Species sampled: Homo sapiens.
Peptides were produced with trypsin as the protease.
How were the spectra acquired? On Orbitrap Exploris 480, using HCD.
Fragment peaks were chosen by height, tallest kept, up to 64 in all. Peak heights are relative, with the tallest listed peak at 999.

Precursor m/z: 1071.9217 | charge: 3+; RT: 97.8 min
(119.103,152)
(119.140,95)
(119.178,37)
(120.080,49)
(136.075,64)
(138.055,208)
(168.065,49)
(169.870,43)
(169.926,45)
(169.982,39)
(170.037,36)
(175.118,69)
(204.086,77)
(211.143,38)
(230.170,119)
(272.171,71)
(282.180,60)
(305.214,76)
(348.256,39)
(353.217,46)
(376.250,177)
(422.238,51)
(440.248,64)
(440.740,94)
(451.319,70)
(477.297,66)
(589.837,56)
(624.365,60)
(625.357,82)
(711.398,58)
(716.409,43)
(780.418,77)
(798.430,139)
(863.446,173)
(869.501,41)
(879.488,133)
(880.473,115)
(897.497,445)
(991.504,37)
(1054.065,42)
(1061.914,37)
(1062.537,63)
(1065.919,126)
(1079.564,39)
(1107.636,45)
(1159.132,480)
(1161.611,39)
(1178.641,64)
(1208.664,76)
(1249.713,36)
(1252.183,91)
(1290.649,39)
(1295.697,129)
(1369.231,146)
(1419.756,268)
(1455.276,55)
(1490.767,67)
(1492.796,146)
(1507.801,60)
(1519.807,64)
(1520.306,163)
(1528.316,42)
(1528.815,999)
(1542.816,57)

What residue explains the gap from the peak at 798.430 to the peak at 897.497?
Gap: 99.067 | Match: valine (V) | Residue mass: 99.068

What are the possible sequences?
(+304.21)-ATFSSVPLAASISAVSLEVAQPGPSNRPR
Certainty: 0.99

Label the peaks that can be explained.
120.080  imm(F)
175.118  y1
211.143  int. PL
272.171  y2
282.180  int. PLA
305.214  intact tag
348.256  a1
353.217  int. PLAA
376.250  b1
440.248  int. PLAAS
440.740  y8 2+
477.297  b2
624.365  b3
711.398  b4
780.418  b5-H2O
798.430  b5
863.446  y8-NH3
869.501  a6
879.488  b6-H2O
880.473  y8
897.497  b6
991.504  y9-NH3
1054.065  y21 2+
1062.537  y10-NH3
1065.919  precursor-H2O 3+
1079.564  y10
1107.636  b8
1159.132  y23 2+
1161.611  y11-NH3
1178.641  y11
1208.664  y24 2+
1249.713  b10
1252.183  y25 2+
1290.649  y12-NH3
1295.697  y26 2+
1369.231  y27 2+
1419.756  y28 2+
1490.767  y14-NH3
1507.801  y14

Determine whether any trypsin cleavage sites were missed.
No, none.